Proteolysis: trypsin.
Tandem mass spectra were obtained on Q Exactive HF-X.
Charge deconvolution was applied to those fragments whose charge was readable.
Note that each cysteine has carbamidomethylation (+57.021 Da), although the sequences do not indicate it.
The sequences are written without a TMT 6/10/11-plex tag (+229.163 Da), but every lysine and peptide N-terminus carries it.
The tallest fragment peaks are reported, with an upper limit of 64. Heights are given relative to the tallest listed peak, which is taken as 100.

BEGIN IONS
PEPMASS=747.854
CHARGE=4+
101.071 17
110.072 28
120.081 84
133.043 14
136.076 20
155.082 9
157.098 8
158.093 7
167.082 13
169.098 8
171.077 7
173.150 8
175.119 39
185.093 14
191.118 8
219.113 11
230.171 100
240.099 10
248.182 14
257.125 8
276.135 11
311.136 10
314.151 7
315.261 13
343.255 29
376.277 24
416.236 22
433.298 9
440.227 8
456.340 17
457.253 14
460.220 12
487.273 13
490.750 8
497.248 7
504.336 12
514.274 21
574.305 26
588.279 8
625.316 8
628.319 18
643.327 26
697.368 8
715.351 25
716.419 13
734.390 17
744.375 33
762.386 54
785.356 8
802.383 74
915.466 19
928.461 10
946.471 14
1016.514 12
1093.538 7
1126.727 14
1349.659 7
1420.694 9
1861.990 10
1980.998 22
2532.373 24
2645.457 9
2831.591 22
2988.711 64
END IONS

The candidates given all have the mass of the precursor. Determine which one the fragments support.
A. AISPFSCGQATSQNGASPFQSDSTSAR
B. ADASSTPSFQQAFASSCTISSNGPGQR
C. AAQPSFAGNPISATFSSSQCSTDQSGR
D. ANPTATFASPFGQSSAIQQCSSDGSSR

ADASSTPSFQQAFASSCTISSNGPGQR, labeled B.

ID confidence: 0.99
Fragment matches: y1 = 175.119, y4 = 457.253, y5 = 514.274, y6 = 628.319, y7 = 715.351, y8 = 802.383, y9 = 915.466, y10 = 1016.514, b2 = 416.236, b3 = 487.273, b4 = 574.305, b6 = 762.386, b8 = 946.471, b9 = 1093.538, b11 = 1349.659, b12 = 1420.694, y1-NH3 = 158.093, y4-NH3 = 440.227, y5-NH3 = 497.248, y8-NH3 = 785.356, b5-H2O = 643.327, b6-H2O = 744.375, b8-H2O = 928.461, a6 = 734.390, GP internal = 155.082, PS-CO internal = 157.098, PS-H2O internal = 167.082, PS internal = 185.093, AF-CO internal = 191.118, AF internal = 219.113, QQ internal = 257.125, FQ internal = 276.135, PSFQ internal = 460.220, PSFQQ internal = 588.279, Q immonium = 101.071, F immonium = 120.081, C(cam) immonium = 133.043, cleaved tag = 230.171